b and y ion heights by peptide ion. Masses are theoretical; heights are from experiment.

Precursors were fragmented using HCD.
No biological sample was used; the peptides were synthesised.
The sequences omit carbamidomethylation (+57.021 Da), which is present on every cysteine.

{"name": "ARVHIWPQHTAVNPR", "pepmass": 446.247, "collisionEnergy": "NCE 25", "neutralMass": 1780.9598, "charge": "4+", "mz": [175.119, 232.640, 255.150, 272.172, 289.182, 329.188, 375.874, 382.222, 386.215, 397.717, 409.556, 430.748, 433.235, 440.239, 461.746, 464.273, 485.283, 494.777, 510.273, 556.320, 563.307, 577.357, 603.312, 657.368, 763.436, 794.427, 988.548], "intensity": [9, 14, 5, 14, 18, 5, 41, 39, 16, 16, 30, 11, 9, 9, 2, 95, 39, 25, 100, 52, 30, 50, 45, 32, 14, 14, 7], "ion": ["y1", "b4++", "b6+++", "y2", "b5++", "y6++", "b9+++", "b6++", "y3", "y7++", "b10+++", "b7++", "b11+++", "y11+++", "y8++", "b4", "y4", "b8++", "y9++", "y5", "b9++", "b5", "y10++", "y6", "b6", "y7", "b8"]}

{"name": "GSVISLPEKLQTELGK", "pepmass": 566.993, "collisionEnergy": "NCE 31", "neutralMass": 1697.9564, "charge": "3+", "mz": [145.061, 147.113, 159.113, 204.134, 244.129, 317.218, 357.213, 444.245, 446.261, 458.777, 523.298, 547.309, 571.824, 628.366, 671.882, 675.367, 728.424, 777.959, 788.451, 916.546, 1045.589, 1142.642], "intensity": [3, 6, 2, 9, 10, 6, 3, 2, 2, 4, 2, 6, 100, 14, 33, 6, 26, 4, 9, 7, 4, 16], "ion": ["b2", "y1", "y3++", "y2", "b3", "y3", "b4", "b5", "y4", "y8++", "y9++", "y5", "y10++", "y11++", "y12++", "y6", "y13++", "y14++", "y7", "y8", "y9", "y10"]}

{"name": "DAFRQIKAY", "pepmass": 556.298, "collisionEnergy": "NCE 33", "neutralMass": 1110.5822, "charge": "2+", "mz": [182.081, 187.071, 253.118, 309.653, 334.140, 381.213, 430.243, 463.266, 465.761, 490.241, 498.785, 618.299, 731.383, 778.457, 859.478, 925.525, 930.516], "intensity": [41, 9, 34, 6, 2, 16, 5, 3, 100, 12, 9, 28, 54, 2, 31, 3, 3], "ion": ["y1", "b2", "y2", "b5++", "b3", "y3", "b7++", "y7++", "b8++", "b4", "y8++", "b5", "b6", "y6", "b7", "y7", "b8"]}

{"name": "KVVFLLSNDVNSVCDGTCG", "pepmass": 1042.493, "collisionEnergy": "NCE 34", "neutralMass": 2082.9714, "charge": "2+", "mz": [228.171, 236.070, 327.239, 337.118, 394.139, 474.307, 509.166, 587.392, 615.348, 658.864, 669.197, 700.476, 768.265, 787.508, 901.551, 1016.578, 1115.646, 1229.689, 1316.721, 1415.789], "intensity": [5, 100, 16, 17, 7, 11, 6, 24, 2, 3, 20, 22, 2, 6, 3, 9, 7, 3, 3, 2], "ion": ["b2", "y2", "b3", "y3", "y4", "b4", "y5", "b5", "b11++", "b12++", "y6", "b6", "y7", "b7", "b8", "b9", "b10", "b11", "b12", "b13"]}

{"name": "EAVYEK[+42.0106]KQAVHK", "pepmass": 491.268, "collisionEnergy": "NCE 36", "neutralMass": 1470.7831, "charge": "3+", "mz": [147.113, 201.087, 284.172, 300.155, 355.719, 383.240, 440.772, 454.277, 463.219, 505.293, 582.336, 586.825, 636.359, 671.878, 710.431, 880.536, 890.462, 1009.579, 1172.642], "intensity": [30, 22, 55, 15, 5, 14, 46, 24, 32, 27, 31, 100, 18, 4, 39, 24, 7, 11, 4], "ion": ["y1", "b2", "y2", "b3", "y6++", "y3", "y7++", "y4", "b4", "y8++", "y5", "y9++", "y10++", "y11++", "y6", "y7", "b7", "y8", "y9"]}

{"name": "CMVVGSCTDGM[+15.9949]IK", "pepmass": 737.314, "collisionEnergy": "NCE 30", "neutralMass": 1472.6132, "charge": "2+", "mz": [147.113, 260.197, 292.078, 391.147, 464.254, 490.215, 542.244, 547.237, 579.281, 680.328, 840.359, 927.391, 984.412, 1083.481, 1182.549], "intensity": [6, 2, 85, 100, 16, 5, 4, 2, 2, 5, 9, 16, 90, 61, 30], "ion": ["y1", "y2", "b2", "b3", "y4", "b4", "y10++", "b5", "y5", "y6", "y7", "y8", "y9", "y10", "y11"]}

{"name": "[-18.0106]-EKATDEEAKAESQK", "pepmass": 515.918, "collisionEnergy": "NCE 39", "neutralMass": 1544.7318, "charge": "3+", "mz": [147.113, 240.134, 246.127, 275.171, 311.171, 345.693, 362.203, 381.211, 412.219, 445.733, 491.246, 492.735, 510.254, 527.246, 562.283, 567.767, 592.775, 618.291, 636.291, 653.810, 656.289, 690.378, 761.415, 785.331, 856.368, 890.458, 984.463, 1019.500, 1055.500, 1134.527, 1184.543], "intensity": [46, 99, 1, 8, 54, 13, 47, 15, 19, 4, 29, 3, 25, 38, 100, 22, 3, 25, 6, 23, 12, 34, 29, 9, 11, 13, 4, 7, 1, 8, 1], "ion": ["y1", "b2", "y4++", "y2", "b3", "y6++", "y3", "y7++", "b4", "y8++", "y4", "b9++", "y9++", "b5", "y5", "y10++", "b11++", "y11++", "b12++", "y12++", "b6", "y6", "y7", "b7", "b8", "y8", "b9", "y9", "b10", "y10", "b11"]}

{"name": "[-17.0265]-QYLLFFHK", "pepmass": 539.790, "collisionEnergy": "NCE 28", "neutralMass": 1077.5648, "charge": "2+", "mz": [147.113, 275.103, 284.172, 346.200, 388.187, 402.742, 431.240, 484.274, 501.271, 578.309, 648.339, 691.393, 804.477, 932.466], "intensity": [14, 4, 30, 9, 49, 15, 40, 2, 19, 100, 6, 51, 8, 3], "ion": ["y1", "b2", "y2", "y5++", "b3", "y6++", "y3", "y7++", "b4", "y4", "b5", "y5", "y6", "b7"]}

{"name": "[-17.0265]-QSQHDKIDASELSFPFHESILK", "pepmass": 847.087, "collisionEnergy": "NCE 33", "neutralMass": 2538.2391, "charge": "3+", "mz": [147.113, 199.071, 260.197, 363.711, 437.245, 460.313, 464.189, 468.215, 485.771, 503.733, 547.249, 559.306, 579.216, 589.356, 611.770, 659.364, 668.312, 707.311, 711.828, 726.414, 820.395, 873.483, 970.536, 1006.459, 1038.536, 1083.990, 1093.491, 1117.604, 1140.532, 1204.636, 1222.533, 1317.720, 1422.650, 1569.718], "intensity": [31, 7, 17, 8, 7, 14, 16, 8, 44, 7, 5, 9, 31, 14, 24, 4, 10, 20, 8, 29, 9, 13, 100, 15, 4, 5, 7, 20, 6, 27, 17, 8, 6, 5], "ion": ["y1", "b2", "y2", "y6++", "y7++", "y4", "b4", "b8++", "y8++", "b9++", "b10++", "y9++", "b5", "y5", "b11++", "y11++", "b12++", "b6", "b13++", "y6", "b7", "y7", "y8", "b9", "y18++", "b19++", "b10", "y9", "b20++", "y10", "b11", "y11", "b13", "b14"]}

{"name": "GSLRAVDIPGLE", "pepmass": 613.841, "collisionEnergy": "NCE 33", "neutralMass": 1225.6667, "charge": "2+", "mz": [148.060, 261.145, 318.166, 406.735, 414.246, 415.219, 455.261, 483.772, 485.283, 528.303, 584.352, 699.378, 812.462, 966.537, 1079.621], "intensity": [24, 20, 5, 2, 3, 79, 2, 11, 1, 1, 4, 100, 61, 54, 6], "ion": ["y1", "y2", "y3", "b8++", "b4", "y4", "b9++", "b10++", "b5", "y5", "b6", "b7", "b8", "b10", "b11"]}